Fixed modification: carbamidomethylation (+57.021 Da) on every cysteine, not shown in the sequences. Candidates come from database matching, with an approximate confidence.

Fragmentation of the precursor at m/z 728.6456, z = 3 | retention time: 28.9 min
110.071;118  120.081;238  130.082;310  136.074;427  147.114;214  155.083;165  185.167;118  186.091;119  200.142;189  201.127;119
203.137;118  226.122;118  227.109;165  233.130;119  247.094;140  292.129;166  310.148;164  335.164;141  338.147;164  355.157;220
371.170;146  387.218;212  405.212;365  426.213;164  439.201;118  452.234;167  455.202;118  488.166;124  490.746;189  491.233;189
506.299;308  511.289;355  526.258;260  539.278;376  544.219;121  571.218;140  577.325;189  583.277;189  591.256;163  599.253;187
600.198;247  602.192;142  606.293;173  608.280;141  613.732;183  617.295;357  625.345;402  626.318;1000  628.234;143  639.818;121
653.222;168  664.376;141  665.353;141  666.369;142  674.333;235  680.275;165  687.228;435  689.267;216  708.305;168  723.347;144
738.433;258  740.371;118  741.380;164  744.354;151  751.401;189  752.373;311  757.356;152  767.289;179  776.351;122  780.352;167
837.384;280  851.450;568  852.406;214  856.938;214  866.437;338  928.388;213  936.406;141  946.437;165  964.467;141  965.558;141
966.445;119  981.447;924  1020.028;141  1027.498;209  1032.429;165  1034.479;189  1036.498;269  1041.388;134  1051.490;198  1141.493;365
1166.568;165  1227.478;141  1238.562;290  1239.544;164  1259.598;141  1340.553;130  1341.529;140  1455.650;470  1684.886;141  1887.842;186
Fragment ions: 147.114 (y1); 506.299 (y4); 664.376 (y6); 751.401 (y7); 866.437 (y8); 981.447 (y9); 491.233 (y9(2+)); 1141.493 (y10); 1238.562 (y11); 708.305 (b6-H2O); 928.388 (b8-H2O); 136.074 (immonium Y)
Candidates, best first:
- (+42.01)-CTPLPDYGPCDDSSAPYVK: 0.90
Theoretical neutral mass: 2182.9187 Da
Mass error: -1.7 ppm
Intensity explained: 18%
Backbone bonds with an ion: 8 of 18
From protein: Cysteine proteinase inhibitor 1 (E5676_scaffold202G002010, A0A5A7SH83)
Residues: 2-20
Taxon: Cucumis melo
Observed mass: 2182.915 Da
Residues the ladder does not order: C1-G8, S14-A15, P16-V18

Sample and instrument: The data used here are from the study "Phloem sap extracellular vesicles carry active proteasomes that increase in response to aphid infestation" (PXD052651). This one is from Cucumis melo var. momordica. Peptides were generated by digestion with trypsin. These spectra were measured on TripleTOF 5600.